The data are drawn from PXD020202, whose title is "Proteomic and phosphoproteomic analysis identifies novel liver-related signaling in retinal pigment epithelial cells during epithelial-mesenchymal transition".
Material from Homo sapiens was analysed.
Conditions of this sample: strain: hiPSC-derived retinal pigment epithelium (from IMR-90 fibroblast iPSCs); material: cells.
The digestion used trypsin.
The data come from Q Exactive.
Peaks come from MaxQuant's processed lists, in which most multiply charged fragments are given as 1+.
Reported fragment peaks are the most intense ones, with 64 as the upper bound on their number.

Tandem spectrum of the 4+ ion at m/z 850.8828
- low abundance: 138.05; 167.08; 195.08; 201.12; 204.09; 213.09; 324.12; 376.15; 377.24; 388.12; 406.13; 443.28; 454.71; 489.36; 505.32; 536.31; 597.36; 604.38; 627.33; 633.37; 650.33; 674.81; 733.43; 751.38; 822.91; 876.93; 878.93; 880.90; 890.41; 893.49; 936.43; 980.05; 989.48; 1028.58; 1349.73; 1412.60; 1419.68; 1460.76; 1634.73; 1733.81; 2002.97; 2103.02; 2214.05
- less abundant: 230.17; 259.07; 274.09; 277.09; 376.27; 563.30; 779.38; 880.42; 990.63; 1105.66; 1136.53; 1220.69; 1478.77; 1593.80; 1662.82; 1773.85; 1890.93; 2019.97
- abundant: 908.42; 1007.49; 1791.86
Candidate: [TMT6plex]-FGESEEVEM[Oxidation]EVES[Phospho]DEEDDK[TMT6plex]QEK[TMT6plex]
Confidence in the match: 99%
Also possible: nothing close
Formula: C130[13C]12H222N28[15N]3O60PS
Precursor mass error: -0.7 ppm
Order taken from the database: G2-E3, M9-E10, V11-E12
Ion assignments:
230.17,cleaved tag
259.07,internal EM[Oxidation]-H2O
277.09,internal EM[Oxidation]
376.15,internal VEM[Oxidation]
376.27,y1
377.24,b1
388.12,internal EM[Oxidation]E-H2O
406.13,internal EM[Oxidation]E
505.32,y2
563.30,b3
633.37,y3
650.33,b4
751.38,a5
779.38,b5
880.42,a6
880.90,y10++
890.41,b6-H2O
908.42,b6
936.43,y11-H2O++
989.48,b7-H2O
990.63,y4
1007.49,b7
1105.66,y5
1136.53,b8
1220.69,y6
1349.73,y7
1412.60,b10
1460.76,y8-H2O
1478.77,y8
1593.80,y9
1662.82,y10-H3PO4
1791.86,y11-H3PO4
1890.93,y12-H3PO4
2019.97,y13-H3PO4